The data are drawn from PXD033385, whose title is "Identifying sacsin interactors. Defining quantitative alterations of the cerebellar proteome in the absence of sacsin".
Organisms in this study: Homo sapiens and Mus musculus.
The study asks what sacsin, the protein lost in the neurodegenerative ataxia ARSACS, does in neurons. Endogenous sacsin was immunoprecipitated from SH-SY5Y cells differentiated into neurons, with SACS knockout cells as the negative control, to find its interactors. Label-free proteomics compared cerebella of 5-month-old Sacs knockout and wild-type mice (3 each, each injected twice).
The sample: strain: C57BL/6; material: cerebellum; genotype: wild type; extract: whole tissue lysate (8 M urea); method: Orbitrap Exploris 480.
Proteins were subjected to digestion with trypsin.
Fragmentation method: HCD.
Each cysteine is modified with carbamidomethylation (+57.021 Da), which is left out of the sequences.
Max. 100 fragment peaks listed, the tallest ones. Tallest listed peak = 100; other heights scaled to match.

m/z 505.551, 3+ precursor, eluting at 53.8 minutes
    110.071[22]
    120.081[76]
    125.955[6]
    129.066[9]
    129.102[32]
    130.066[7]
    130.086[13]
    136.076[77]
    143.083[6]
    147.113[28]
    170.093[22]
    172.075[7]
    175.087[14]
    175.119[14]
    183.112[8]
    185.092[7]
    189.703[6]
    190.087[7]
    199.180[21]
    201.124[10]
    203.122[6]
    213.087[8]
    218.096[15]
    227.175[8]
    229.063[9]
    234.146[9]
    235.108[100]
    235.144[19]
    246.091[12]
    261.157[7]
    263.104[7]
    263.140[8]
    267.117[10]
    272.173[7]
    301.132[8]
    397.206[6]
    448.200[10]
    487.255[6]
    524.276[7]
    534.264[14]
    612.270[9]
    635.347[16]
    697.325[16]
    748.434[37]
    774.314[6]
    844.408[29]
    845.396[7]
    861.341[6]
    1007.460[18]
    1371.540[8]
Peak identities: 110.071 -> imm. H | 120.081 -> imm. F | 129.102 -> y1-18 | 130.086 -> y1-17 | 136.076 -> imm. Y | 147.113 -> y1 | 218.096 -> int NM-28 | 234.146 -> y2 | 235.108 -> a2 | 246.091 -> int NM | 263.104 -> b2 | 301.132 -> int YH | 397.206 -> y3 | 448.200 -> int FYH | 534.264 -> y4 | 697.325 -> y5 | 844.408 -> y6 | 1007.460 -> y7
Top candidate: DFNMYFYHYSK
Estimated confidence: high, 99%
Matched intensity: 60%
Bond coverage: 8 of 10
Neutral mass: 1513.631 Da